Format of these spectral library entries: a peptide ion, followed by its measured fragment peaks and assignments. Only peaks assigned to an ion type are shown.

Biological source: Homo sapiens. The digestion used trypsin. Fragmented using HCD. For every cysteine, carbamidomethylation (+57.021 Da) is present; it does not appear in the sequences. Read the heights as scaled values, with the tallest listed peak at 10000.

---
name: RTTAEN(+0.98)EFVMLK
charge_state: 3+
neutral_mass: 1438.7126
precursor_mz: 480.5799
mz: [950.42, 881.45, 803.35, 766.42, 674.31, 656.30, 637.38, 559.28, 531.29, 490.31, 430.24, 402.25, 391.24, 376.19, 359.20, 341.19, 260.20, 247.14, 245.13, 245.08, 231.12, 219.15, 217.14, 147.11, 130.09, 129.10, 120.08, 102.06]
intensity: [1086, 1064, 2922, 958, 5664, 791, 3479, 3374, 1538, 3120, 5884, 2382, 4150, 862, 1914, 1064, 2966, 1320, 812, 1259, 865, 1364, 1772, 3364, 1714, 2206, 10000, 3950]
annotation: ["b8", "y7", "b7", "y6", "b6", "b6-H2O", "y5", "b5", "a5", "y4", "b4", "a4", "y3", "internal-EFV", "b3", "b3-H2O", "y2", "internal-FV", "internal-ML", "internal-EN(+0.98)", "internal-VM", "internal-FV-CO", "internal-ML-CO", "y1", "y1-NH3", "y1-H2O", "imm F", "imm E"]
Confidence in the match: confident, 99%

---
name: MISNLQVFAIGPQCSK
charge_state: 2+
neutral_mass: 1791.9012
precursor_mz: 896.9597
mz: [1106.56, 1007.50, 860.43, 789.39, 676.31, 658.30, 619.29, 559.29, 505.21, 446.21, 443.23, 394.18, 315.17, 297.16, 283.14, 247.14, 245.13, 242.15, 234.15, 228.13, 226.12, 217.14, 202.08, 200.14, 147.11, 129.10, 120.08, 104.05, 101.07]
intensity: [1138, 2915, 2169, 2556, 10000, 415, 3936, 1076, 814, 1146, 427, 3364, 2979, 418, 480, 418, 2305, 1176, 808, 812, 1719, 5703, 2791, 851, 433, 1304, 965, 1262, 1168]
annotation: ["y10", "y9", "y8", "y7", "y6", "y6-H2O", "y5", "b5", "y4-NH3", "b4", "internal-SNLQ", "y3", "internal-ISN", "internal-ISN-H2O", "internal-GPQ", "internal-VF", "b2", "internal-LQ", "y2", "internal-NL", "internal-PQ", "a2", "internal-SN", "internal-NL-CO", "y1", "y1-H2O", "imm F", "imm M", "imm Q"]
Confidence in the match: confident, 99%

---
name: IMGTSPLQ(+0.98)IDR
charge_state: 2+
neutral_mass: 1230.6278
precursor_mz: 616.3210
mz: [1118.55, 987.51, 969.50, 930.49, 829.44, 742.41, 645.36, 532.27, 403.23, 386.20, 340.19, 302.15, 290.12, 272.11, 245.13, 229.12, 217.14, 211.14, 201.12, 189.07, 183.15, 175.12, 158.09]
intensity: [2890, 10000, 863, 1148, 2490, 4732, 730, 633, 1139, 692, 613, 688, 418, 462, 1463, 367, 8469, 442, 374, 448, 639, 5371, 504]
annotation: ["y10", "y9", "y9-H2O", "y8", "y7", "y6", "y5", "y4", "y3", "y3-NH3", "internal-PLQ(+0.98)", "b3", "internal-MGT", "internal-MGT-H2O", "b2", "internal-ID", "a2", "internal-PL", "internal-ID-CO", "internal-MG", "internal-PL-CO", "y1", "y1-NH3"]
Confidence in the match: probable, 95%